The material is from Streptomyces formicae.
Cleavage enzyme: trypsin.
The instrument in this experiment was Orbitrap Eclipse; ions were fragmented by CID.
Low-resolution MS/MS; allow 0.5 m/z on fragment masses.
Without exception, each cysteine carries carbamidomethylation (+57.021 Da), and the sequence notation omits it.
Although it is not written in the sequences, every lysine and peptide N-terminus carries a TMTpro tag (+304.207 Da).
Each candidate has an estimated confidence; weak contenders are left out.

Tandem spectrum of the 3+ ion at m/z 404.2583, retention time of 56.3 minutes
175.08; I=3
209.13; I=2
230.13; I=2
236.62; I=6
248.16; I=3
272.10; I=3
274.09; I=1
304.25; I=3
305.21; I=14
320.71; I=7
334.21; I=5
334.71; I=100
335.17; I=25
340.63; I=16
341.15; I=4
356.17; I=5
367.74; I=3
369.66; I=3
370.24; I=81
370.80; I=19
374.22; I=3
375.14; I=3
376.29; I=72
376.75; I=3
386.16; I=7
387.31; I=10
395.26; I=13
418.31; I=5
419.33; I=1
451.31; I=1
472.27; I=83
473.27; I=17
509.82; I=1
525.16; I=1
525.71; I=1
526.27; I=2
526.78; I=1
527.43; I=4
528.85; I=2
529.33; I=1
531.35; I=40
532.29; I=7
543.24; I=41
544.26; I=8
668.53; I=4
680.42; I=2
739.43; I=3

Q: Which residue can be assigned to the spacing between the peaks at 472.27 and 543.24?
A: The gap comes to 70.97. The residue that fits is alanine (A), residue mass 71.04.

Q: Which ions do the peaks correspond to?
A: y1 175.08 | y4 472.27 | y4^2 236.62 | y5 543.24 | y5^2 272.10 | y6 680.42 | y6^2 340.63 | b1 418.31 | b2 531.35 | b3 668.53 | b3^2 334.71 | b4 739.43 | b4^2 370.24 | b1 13C 419.33 | y4 13C 473.27 | b2 13C 532.29 | y5 13C 544.26

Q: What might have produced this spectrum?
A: LLHAPTVR (prob. 0.99)

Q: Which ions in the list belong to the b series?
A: b1, b2, b3 and b4.

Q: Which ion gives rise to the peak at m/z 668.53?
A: m/z 668.53 is due to b3, that is, the first 3 residues (LLH), charge 1+.

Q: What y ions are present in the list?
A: y1, y4, y5 and y6.